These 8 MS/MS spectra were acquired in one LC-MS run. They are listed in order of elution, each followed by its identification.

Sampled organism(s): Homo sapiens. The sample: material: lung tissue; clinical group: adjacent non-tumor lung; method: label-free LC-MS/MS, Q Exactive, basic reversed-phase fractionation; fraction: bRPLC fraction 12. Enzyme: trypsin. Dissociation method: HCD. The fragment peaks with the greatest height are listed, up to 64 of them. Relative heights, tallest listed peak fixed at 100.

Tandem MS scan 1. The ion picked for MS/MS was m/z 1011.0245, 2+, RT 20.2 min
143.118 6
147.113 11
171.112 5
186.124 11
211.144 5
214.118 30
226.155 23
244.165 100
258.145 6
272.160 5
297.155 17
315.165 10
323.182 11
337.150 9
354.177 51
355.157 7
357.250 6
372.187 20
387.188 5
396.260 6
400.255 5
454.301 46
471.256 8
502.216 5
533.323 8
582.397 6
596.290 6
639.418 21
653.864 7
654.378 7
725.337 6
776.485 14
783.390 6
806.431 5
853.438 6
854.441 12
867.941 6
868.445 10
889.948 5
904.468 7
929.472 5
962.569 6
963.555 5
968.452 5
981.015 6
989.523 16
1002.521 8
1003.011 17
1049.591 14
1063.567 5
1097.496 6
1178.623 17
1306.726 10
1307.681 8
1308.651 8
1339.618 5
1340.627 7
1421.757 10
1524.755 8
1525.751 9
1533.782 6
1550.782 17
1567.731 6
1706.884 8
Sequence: (carb)-GITGVEDKESWHGKPLPK
Assignment confidence: near certain, 99%
Lower-ranked matches: none found
Protein match: Transketolase (TKT, P29401)
Annotation: 147.113 [y1]; 186.124 [a2]; 211.144 [int. PL]; 214.118 [b2]; 226.155 [y2-H2O]; 244.165 [y2]; 258.145 [int. KE]; 272.160 [int. ITG]; 297.155 [b3-H2O]; 315.165 [b3]; 323.182 [int. HGK]; 354.177 [b4-H2O]; 357.250 [y3]; 372.187 [b4]; 387.188 [int. TGVE]; 396.260 [int. GKPL]; 454.301 [y4]; 471.256 [b5]; 502.216 [int. EDKE]; 582.397 [y5]; 639.418 [y6]; 653.864 [y11++]; 776.485 [y7]; 904.468 [y16++]; 1002.521 [p-NH3++]; 1049.591 [y9]; 1178.623 [y10]; 1306.726 [y11]; 1421.757 [y12]; 1533.782 [y13-NH3]; 1550.782 [y13]; 1706.884 [y15]

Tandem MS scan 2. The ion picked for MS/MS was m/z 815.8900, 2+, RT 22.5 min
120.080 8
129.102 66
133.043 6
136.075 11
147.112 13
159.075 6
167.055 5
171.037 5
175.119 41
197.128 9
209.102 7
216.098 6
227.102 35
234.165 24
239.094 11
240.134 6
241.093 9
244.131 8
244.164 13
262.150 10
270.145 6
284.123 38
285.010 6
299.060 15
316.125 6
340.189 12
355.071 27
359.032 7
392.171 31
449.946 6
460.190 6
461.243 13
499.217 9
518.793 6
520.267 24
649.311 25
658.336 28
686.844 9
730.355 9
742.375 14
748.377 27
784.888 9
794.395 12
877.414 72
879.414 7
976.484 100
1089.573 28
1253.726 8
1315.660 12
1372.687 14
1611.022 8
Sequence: (carb)-SQGPEIVEVEKGC(cam)R
Assignment confidence: very likely, 90%
Lower-ranked matches: none found
Protein match: Macrophage mannose receptor 1 (MRC1, P22897)
Annotation: 133.043 [imm. C(cam)]; 175.119 [y1]; 227.102 [int. PE]; 241.093 [b2-H2O]; 284.123 [int. GPE]; 316.125 [b3]; 340.189 [int. PEI]; 392.171 [y3]; 520.267 [y4]; 649.311 [y5]; 658.336 [y11++]; 686.844 [y12++]; 730.355 [y6-H2O]; 742.375 [y13-NH3++]; 748.377 [y6]; 877.414 [y7]; 976.484 [y8]; 1089.573 [y9]; 1315.660 [y11]; 1372.687 [y12]

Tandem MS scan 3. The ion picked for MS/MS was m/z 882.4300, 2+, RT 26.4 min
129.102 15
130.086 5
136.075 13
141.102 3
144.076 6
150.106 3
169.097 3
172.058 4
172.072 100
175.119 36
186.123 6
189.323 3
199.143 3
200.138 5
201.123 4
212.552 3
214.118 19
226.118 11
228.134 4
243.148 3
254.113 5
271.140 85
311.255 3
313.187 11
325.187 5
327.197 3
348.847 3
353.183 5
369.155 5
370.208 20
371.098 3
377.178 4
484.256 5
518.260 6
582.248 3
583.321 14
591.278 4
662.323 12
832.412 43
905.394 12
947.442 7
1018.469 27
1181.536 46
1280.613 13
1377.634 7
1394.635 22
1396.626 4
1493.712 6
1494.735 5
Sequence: (carb)-QVVNVYADGKEVEDR
Assignment confidence: near certain, 99%
Lower-ranked matches: none found
Annotation: 136.075 [imm. Y]; 144.076 [a1]; 172.072 [b1]; 175.119 [y1]; 186.123 [int. GK]; 199.143 [int. VV]; 214.118 [int. VN]; 243.148 [a2]; 254.113 [b2-NH3]; 271.140 [b2]; 313.187 [int. VVN]; 353.183 [b3-NH3]; 370.208 [b3]; 377.178 [int. NVY]; 484.256 [b4]; 518.260 [y4]; 583.321 [b5]; 591.278 [y10++]; 832.412 [y7]; 947.442 [y8]; 1018.469 [y9]; 1181.536 [y10]; 1280.613 [y11]; 1377.634 [y12-NH3]; 1394.635 [y12]; 1493.712 [y13]

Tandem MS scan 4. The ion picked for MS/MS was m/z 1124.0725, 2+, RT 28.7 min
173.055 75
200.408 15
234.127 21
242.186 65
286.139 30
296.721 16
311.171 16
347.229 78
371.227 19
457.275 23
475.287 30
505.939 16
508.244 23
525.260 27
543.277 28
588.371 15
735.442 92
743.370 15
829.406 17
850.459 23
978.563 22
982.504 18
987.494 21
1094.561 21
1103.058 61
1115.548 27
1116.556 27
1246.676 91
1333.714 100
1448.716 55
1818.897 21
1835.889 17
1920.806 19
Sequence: (carb)-ELKEQQDSPGNKDFLQSLK
Assignment confidence: very likely, 90%
Lower-ranked matches: none found
Protein match: Alpha-2-antiplasmin (SERPINF2, P08697)
Annotation: 173.055 [b1]; 242.186 [y2-H2O]; 286.139 [b2]; 347.229 [y3]; 371.227 [int. LKE]; 457.275 [y4-H2O]; 475.287 [y4]; 525.260 [b4-H2O]; 543.277 [b4]; 588.371 [y5]; 735.442 [y6]; 850.459 [y7]; 978.563 [y8]; 1115.548 [p-NH3++]; 1246.676 [y11]; 1333.714 [y12]

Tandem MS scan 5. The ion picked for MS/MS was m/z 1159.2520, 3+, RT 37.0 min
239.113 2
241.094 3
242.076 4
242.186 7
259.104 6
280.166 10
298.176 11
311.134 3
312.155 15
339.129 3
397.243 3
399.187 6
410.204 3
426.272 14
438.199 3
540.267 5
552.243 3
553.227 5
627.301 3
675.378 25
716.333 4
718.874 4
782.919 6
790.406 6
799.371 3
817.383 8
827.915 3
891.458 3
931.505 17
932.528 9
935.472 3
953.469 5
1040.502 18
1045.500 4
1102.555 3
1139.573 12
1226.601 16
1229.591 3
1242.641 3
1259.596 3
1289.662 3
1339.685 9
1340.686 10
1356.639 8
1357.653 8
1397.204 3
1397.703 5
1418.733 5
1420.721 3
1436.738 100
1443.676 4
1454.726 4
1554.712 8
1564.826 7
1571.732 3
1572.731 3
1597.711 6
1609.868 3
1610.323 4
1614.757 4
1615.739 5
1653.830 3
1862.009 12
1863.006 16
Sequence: (carb)-QSPVDIDTHTAKYDPSLKPLSVSYDQATSLR
Assignment confidence: very likely, 90%
Lower-ranked matches: none found
Protein match: Carbonic anhydrase 2 (CA2, P00918)
Annotation: 239.113 [int. TH]; 241.094 [b2-H2O]; 242.076 [b2-NH3]; 242.186 [int. LK]; 259.104 [b2]; 280.166 [int. PSL-H2O]; 298.176 [int. PSL]; 312.155 [int. PVD]; 339.129 [b3-NH3]; 397.243 [int. PLSV]; 399.187 [int. SPVD]; 426.272 [int. PSLK]; 438.199 [b4-NH3]; 540.267 [int. PVDID]; 552.243 [b5-H2O]; 553.227 [b5-NH3]; 675.378 [y6]; 718.874 [y13++]; 782.919 [y14++]; 790.406 [y7]; 931.505 [y17++]; 953.469 [y8]; 1040.502 [y9]; 1139.573 [y10]; 1226.601 [y11]; 1339.685 [y12]; 1340.686 [y12 isotope]; 1397.204 [y25++]; 1397.703 [y25++ isotope]; 1418.733 [y13-H2O]; 1436.738 [y13]; 1564.826 [y14]; 1597.711 [b14-NH3]; 1862.009 [y17]; 1863.006 [y17 isotope]

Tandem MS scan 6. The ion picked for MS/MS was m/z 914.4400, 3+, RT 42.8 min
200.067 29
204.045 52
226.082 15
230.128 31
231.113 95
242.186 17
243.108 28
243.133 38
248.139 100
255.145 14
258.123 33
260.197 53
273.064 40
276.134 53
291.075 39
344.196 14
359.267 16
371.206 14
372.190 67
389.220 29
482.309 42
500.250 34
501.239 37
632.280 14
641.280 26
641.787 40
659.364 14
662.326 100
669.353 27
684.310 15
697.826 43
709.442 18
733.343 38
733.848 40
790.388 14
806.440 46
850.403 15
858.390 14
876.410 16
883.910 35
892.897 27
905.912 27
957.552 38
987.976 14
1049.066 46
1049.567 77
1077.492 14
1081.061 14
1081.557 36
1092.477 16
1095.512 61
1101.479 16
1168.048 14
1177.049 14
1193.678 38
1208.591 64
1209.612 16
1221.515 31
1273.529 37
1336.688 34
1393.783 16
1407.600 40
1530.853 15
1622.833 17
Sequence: QFLEC(cam)AQNQGDIKLC(cam)EGFNEVLK as its M+1 isotope
Assignment confidence: very likely, 85%
Lower-ranked matches: something else, long shot, 15%
Protein match: Coiled-coil-helix-coiled-coil-helix domain-containing protein 2 (CHCHD2, Q9Y6H1)
Annotation: 242.186 [y2-H2O]; 248.139 [a2]; 258.123 [b2-H2O]; 260.197 [y2]; 276.134 [b2]; 359.267 [y3]; 371.206 [b3-H2O]; 372.190 [b3-NH3]; 389.220 [b3]; 500.250 [b4-H2O]; 501.239 [b4-NH3]; 806.440 [y7]; 987.976 [y17-NH3++]; 1077.492 [y9-H2O]; 1095.512 [y9]; 1101.479 [b9-H2O]; 1168.048 [y20-NH3++]; 1208.591 [y10]; 1273.529 [b11-H2O]; 1336.688 [y11]

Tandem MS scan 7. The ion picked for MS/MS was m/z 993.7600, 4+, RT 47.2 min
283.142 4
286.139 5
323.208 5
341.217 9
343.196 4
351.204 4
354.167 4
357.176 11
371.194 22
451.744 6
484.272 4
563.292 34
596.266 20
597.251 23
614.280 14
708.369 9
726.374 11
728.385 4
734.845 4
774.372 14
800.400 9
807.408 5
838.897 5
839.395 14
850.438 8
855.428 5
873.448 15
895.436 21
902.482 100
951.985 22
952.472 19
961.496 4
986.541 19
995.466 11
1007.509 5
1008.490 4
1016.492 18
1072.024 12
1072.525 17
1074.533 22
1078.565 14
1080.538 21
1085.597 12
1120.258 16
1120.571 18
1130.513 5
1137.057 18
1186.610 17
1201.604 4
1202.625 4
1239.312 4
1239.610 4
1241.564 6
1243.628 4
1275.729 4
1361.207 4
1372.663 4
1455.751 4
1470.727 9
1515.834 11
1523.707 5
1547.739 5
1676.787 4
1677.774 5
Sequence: QELNEPPKQSTSFLVLQEILESEEKGDPNKPSGFR as its M+1 isotope
Assignment confidence: very likely, 90%
Lower-ranked matches: none found
Protein match: PDZ and LIM domain protein 1 (PDLIM1, O00151)
Annotation: 323.208 [int. PPK]; 341.217 [int. VLQ]; 343.196 [a3]; 354.167 [b3-NH3]; 357.176 [int. ELN]; 371.194 [b3]; 451.744 [y8++]; 484.272 [int. LQEI]; 563.292 [y5]; 596.266 [b5-H2O]; 597.251 [b5-NH3]; 614.280 [b5]; 734.845 [b13-H2O++]; 774.372 [y14++]; 800.400 [b14++]; 838.897 [y15++]; 839.395 [y15++ isotope]; 895.436 [y16++]; 902.482 [y8]; 951.985 [y17++]; 961.496 [b17-H2O++]; 1007.509 [y18-H2O++]; 1016.492 [y18++]; 1072.024 [y19-NH3++]; 1072.525 [y19-NH3++ isotope]; 1074.533 [y10]; 1080.538 [y19++]; 1137.057 [y20++]; 1186.610 [y21++]; 1202.625 [y11]; 1547.739 [y14]; 1676.787 [y15]

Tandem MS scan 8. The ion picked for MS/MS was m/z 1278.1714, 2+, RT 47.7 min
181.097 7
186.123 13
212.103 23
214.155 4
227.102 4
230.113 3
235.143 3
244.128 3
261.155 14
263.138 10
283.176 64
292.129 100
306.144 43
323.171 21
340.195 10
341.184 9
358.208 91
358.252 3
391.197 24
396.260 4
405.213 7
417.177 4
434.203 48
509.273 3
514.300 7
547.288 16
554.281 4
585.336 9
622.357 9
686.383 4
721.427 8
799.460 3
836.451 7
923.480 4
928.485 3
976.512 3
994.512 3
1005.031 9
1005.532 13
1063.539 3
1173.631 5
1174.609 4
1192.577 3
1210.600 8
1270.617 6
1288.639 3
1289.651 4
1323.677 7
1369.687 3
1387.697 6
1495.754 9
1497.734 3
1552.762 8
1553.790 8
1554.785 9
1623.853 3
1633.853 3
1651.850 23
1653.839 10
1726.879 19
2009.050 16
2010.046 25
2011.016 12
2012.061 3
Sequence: (carb)-VYQIPGKPEIVDSASELTAGVPNK
Assignment confidence: near certain, 99%
Lower-ranked matches: none found
Protein match: Advanced glycosylation end product-specific receptor (AGER, Q15109)
Annotation: 212.103 [int. TAG-H2O]; 230.113 [int. TAG]; 244.128 [y2-NH3]; 261.155 [y2]; 283.176 [int. PGK]; 306.144 [b2]; 340.195 [y3-H2O]; 341.184 [y3-NH3]; 358.208 [y3]; 396.260 [int. IPGK]; 405.213 [int. YQI]; 417.177 [b3-NH3]; 434.203 [b3]; 509.273 [int. PGKPE]; 514.300 [y5]; 547.288 [b4]; 554.281 [int. PEIVD]; 585.336 [y6]; 622.357 [int. PGKPEI]; 686.383 [y7]; 799.460 [y8]; 1005.031 [y20++]; 1005.532 [y20++ isotope]; 1270.617 [y13-H2O]; 1288.639 [y13]; 1289.651 [y13 isotope]; 1369.687 [y14-H2O]; 1387.697 [y14]; 1726.879 [y17]; 2009.050 [y20]; 2010.046 [y20 isotope]